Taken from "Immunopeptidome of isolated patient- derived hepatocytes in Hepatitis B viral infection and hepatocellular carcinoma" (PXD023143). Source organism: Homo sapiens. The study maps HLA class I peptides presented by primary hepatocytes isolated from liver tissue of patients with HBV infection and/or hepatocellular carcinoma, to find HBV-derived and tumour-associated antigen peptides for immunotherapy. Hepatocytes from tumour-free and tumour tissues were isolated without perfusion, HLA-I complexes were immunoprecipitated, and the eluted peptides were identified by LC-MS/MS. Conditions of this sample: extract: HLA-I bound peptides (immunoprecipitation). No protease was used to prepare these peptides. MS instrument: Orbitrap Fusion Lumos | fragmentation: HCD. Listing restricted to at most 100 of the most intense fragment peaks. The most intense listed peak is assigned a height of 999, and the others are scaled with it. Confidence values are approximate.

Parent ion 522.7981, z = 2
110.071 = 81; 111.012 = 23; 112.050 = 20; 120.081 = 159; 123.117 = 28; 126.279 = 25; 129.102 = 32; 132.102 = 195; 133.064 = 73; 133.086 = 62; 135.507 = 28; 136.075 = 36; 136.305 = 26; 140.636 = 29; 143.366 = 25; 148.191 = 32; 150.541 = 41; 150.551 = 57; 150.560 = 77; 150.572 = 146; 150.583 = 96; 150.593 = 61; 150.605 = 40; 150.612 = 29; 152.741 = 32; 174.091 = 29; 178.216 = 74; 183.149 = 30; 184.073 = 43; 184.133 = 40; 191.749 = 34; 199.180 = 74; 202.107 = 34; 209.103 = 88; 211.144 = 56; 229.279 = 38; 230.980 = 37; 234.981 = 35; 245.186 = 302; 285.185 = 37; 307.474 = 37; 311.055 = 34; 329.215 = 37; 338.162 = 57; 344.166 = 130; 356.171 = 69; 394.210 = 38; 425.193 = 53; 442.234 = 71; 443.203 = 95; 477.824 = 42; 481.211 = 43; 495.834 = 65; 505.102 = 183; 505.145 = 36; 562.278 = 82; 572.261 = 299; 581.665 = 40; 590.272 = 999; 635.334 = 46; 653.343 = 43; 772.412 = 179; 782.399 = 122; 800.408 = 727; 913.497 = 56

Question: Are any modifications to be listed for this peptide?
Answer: No reportable modification.

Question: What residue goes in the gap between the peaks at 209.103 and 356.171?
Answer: The spacing comes out at 147.068. That corresponds to phenylalanine (F), residue mass 147.068.

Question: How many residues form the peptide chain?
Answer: Number of residues: 9.

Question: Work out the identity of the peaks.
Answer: 132.102 [y1 +I] | 245.186 [y2 +L] | 209.103 [b2 +HA] | 356.171 [b3 +F] | 443.203 [b4 +S] | 590.272 [b5 +F] | 344.166 [b6++ +P] | 800.408 [b7 +L] | 913.497 [b8 +L] | 338.162 [b3-H2O] | 425.193 [b4-H2O] | 572.261 [b5-H2O] | 782.399 [b7-H2O] | 562.278 [a5] | 772.412 [a7] | 183.149 [int(PL-CO)] | 211.144 [int(PL)] | 110.071 [imm H] | 120.081 [imm F]

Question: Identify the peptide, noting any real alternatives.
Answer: HAFSFPLLI (confidence 99%)

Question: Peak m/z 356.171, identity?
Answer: mz=356.171; ion=b3; description=the first 3 residues (HAF), charge 1+

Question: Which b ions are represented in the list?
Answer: b2, b3, b4, b5, b6, b7 and b8.

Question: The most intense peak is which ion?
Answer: The ion b5 gives the peak at m/z 590.272; it corresponds to the first 5 residues (HAFSF), charge 1+.

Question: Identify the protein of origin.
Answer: Transmembrane channel-like protein 8 (TMC8, Q8IU68), residues 597 to 605.